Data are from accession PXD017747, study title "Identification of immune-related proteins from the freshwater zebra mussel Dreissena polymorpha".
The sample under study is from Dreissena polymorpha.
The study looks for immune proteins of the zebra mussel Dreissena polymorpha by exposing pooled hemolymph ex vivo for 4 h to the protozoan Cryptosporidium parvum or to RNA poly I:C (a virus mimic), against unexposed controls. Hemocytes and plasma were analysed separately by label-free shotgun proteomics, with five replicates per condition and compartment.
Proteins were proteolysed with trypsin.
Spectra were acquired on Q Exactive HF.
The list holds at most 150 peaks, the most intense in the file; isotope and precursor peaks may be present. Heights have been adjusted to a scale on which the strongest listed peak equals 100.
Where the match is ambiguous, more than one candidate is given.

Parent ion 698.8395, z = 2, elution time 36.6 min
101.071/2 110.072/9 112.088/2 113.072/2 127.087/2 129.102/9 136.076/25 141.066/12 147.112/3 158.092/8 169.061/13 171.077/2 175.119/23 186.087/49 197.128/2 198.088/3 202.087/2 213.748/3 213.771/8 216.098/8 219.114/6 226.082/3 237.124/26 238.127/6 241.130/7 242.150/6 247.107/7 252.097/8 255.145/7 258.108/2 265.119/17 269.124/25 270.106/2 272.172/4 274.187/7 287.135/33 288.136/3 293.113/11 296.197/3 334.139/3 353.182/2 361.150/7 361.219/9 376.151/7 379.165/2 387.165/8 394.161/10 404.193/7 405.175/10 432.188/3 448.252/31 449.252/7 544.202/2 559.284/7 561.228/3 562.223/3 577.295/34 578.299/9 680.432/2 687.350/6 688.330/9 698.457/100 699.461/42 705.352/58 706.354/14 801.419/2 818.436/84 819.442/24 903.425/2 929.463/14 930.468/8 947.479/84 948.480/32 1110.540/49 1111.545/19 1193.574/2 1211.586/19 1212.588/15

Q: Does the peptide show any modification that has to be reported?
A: None.

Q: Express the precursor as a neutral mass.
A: The neutral mass is 1395.664 Da, from (m/z − 1.00728) × 2.

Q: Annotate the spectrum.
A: 101.07 immonium Q, 112.09 immonium R-17, 136.08 immonium Y, 158.09 a2, 169.06 b2-17, 175.12 y1, 186.09 b2, 198.09 int(NT-18), 216.10 int(NT), 237.12 int(TY-28), 238.13 int(TY-28)+i, 242.15 int(LQ), 247.11 int(TY-18), 258.11 int(QE), 265.12 int(TY), 269.12 b3-18, 270.11 b3-17, 274.19 y2, 287.14 b3, 288.14 b3+i, 293.11 int(YE), 353.18 y6^2, 361.22 y3, 376.15 int(TYE-18), 394.16 int(TYE), 432.19 b4-18, 448.25 y4, 449.25 y4+i, 559.28 y5-18, 561.23 b5-18, 577.30 y5, 578.30 y5+i, 688.33 y6-17, 705.35 y6, 706.35 y6+i, 818.44 y7, 819.44 y7+i, 929.46 y8-18, 930.47 y8-18+i, 947.48 y8, 948.48 y8+i, 1110.54 y9, 1111.55 y9+i, 1193.57 y10-18, 1211.59 y10, 1212.59 y10+i

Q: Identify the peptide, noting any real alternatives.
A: ANTYELQESSVR - 99%

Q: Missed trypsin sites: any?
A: Count: 0.

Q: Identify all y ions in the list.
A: y1, y2, y3, y4, y5, y6, y7, y8, y9 and y10.